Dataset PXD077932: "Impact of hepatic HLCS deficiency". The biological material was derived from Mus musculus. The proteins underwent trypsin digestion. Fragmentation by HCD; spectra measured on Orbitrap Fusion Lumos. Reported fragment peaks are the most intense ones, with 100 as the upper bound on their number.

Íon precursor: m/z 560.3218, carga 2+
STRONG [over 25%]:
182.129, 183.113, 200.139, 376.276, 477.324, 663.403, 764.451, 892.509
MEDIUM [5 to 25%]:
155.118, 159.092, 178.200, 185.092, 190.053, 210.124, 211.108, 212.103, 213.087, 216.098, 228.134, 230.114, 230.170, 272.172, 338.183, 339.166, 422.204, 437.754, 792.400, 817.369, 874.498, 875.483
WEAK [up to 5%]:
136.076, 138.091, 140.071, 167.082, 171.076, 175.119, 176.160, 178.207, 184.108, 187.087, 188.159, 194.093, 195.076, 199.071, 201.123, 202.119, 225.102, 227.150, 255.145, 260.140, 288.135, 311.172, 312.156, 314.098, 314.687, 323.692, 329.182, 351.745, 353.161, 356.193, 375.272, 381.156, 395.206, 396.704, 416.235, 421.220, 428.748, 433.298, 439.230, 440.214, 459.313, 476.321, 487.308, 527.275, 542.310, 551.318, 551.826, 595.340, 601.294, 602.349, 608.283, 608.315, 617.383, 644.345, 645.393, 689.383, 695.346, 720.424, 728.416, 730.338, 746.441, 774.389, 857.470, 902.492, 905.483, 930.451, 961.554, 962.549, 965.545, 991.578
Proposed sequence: QVQTWTK(+229.16)
P(correct): 99%
Mods: a TMT 6/10/11-plex tag on K7 | Formula: C48[13C]4H83N12[15N]O14 | Theoretical neutral mass: 1118.6287 Da | Precursor error: +0.3 ppm | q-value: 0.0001 | Protein: Acyl-CoA dehydrogenase family member 10 (Acad10, Q8K370) | Protein positions: 421-427 | Organism: Mus musculus | Neutral mass: 1118.629 Da | Residues whose order the peaks leave open: none
Ions assigned: y1 376.276, y2 477.324, y3 663.403, y4 764.451, y5 892.509, y6 991.578, b2 228.134, b3 356.193, y2-18 459.313, y3-18 645.393, y4-18 746.441, y5-18 874.498, y5-17 875.483, y5-18^2 437.754, b2-18 210.124, b2-17 211.108, b3-18 338.183, b3-17 339.166, b4-18 439.230, b4-17 440.214, a2 200.139, parent-18^2 551.318, internal QT-28 202.119, internal QT-18 212.103, internal QT 230.114, internal TW-28 260.140, internal TW 288.135, internal VQT-18 311.172, internal VQT 329.182, W immonium 159.092, intact tag 230.170